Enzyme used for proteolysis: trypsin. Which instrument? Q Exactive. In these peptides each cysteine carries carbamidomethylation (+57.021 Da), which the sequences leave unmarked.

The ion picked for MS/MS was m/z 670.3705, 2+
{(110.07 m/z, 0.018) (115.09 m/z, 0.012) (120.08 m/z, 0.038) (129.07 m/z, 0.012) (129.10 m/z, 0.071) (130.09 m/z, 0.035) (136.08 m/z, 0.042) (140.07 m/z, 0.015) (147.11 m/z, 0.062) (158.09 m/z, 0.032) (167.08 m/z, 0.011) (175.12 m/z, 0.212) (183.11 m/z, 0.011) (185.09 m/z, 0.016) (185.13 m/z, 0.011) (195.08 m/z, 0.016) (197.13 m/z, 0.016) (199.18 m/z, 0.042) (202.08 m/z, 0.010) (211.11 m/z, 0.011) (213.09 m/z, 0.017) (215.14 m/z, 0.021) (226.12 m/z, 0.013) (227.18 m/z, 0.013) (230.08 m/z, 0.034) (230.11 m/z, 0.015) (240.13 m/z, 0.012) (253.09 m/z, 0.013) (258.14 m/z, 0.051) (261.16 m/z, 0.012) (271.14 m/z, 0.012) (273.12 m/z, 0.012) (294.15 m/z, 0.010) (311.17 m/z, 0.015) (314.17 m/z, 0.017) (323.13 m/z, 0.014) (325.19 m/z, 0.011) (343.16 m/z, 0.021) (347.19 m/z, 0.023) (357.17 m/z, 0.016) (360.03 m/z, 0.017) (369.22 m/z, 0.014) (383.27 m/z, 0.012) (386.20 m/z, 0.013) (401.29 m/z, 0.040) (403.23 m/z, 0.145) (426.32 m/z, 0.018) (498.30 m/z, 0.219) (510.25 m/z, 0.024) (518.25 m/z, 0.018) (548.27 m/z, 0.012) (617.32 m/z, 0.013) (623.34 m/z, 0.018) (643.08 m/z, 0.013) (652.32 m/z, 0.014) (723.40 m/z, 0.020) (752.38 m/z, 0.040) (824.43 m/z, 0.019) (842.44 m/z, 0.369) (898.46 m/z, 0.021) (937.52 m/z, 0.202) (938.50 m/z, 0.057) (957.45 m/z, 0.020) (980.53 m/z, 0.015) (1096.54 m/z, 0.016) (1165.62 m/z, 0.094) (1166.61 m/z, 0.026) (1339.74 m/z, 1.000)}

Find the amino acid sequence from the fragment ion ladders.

Since the precursor at m/z 670.3705 has charge 2+, its neutral mass is 1338.726 Da.

Starting from water plus a proton (19.018), the y series reads from the C-terminus:
y1 175.12: +156.10 = R
y3 403.23: +228.11 = a gap (could be D + L/I, or E + V, or M + P, in either order)
y4 518.25: +115.02 = D
y5 617.32: +99.07 = V
y7 842.44: +225.12 = a gap (could be P + Q, in either order)
y8 957.45: +115.01 = D
Subtract the last y ion from the whole peptide (MH+): 382.28 = a stretch of undetermined residues

Reading the b ions from the N-terminus, with a proton (1.007) as the start:
b2 227.18: +226.17 = a mass that would fit L/I + L/I
b3 383.27: +156.09 = R
b4 498.30: +115.03 = D
b6 723.40: +225.10 = a gap (could be P + Q, in either order)
b? 1165.62: +442.22 = a stretch of undetermined residues
MH+ minus water minus the last b ion: 156.10 = R

Combined: <gap 226.17>RD<gap 225.10>VD<gap 228.11>R. These steps give only the mass of each gap.

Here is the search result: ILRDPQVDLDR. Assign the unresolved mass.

Gap 226.17 -> IL (226.168)
Gap 225.10 -> PQ (225.111)
Gap 228.11 -> LD (228.111)
Its calculated mass is 1338.726 Da, and the precursor gives 1338.726.

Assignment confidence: 0.99
Fragment ions:
175.12,y(1) +R
403.23,y(3) +LD
518.25,y(4) +D
617.32,y(5) +V
842.44,y(7) +PQ
957.45,y(8) +D
227.18,b(2) +IL
383.27,b(3) +R
498.30,b(4) +D
723.40,b(6) +PQ
937.52,b(8) +VD
1165.62,b(10) +LD
158.09,y(1)-NH3
273.12,y(2)-NH3
824.43,y(7)-H2O
1096.54,y(9)-NH3
199.18,a(2)
185.09,internal DP-CO
213.09,internal DP
226.12,internal PQ
325.19,internal PQV
343.16,internal QVD